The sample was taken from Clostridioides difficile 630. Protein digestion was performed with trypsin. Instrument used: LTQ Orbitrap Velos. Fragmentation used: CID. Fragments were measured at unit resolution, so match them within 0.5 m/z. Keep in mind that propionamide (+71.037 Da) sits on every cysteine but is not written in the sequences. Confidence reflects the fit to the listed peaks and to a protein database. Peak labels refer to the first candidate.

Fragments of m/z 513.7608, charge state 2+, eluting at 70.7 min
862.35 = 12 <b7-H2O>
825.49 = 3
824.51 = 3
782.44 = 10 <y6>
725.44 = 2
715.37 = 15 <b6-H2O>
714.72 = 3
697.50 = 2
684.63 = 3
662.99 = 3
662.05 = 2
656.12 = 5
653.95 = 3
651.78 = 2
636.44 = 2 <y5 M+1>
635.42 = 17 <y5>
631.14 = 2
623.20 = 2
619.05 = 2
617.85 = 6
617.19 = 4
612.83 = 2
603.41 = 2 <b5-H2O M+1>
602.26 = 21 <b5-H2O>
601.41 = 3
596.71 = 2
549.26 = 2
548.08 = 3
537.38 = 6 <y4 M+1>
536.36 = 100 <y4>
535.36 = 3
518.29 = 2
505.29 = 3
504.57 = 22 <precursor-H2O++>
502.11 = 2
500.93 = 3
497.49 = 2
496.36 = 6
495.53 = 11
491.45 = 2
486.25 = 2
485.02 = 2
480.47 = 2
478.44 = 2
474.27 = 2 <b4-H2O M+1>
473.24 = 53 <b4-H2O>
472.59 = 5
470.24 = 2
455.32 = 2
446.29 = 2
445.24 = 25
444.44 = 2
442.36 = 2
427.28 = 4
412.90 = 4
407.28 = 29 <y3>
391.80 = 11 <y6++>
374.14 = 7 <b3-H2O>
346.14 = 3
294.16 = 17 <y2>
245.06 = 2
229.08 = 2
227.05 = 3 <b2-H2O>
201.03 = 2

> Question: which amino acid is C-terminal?
It is lysine (K).

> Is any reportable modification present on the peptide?
None to report.

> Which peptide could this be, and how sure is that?
EDFVELFK
Match probability: 99%

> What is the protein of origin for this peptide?
Pyruvate, phosphate dikinase (ppdK, Q181Z4), residues 601 to 608.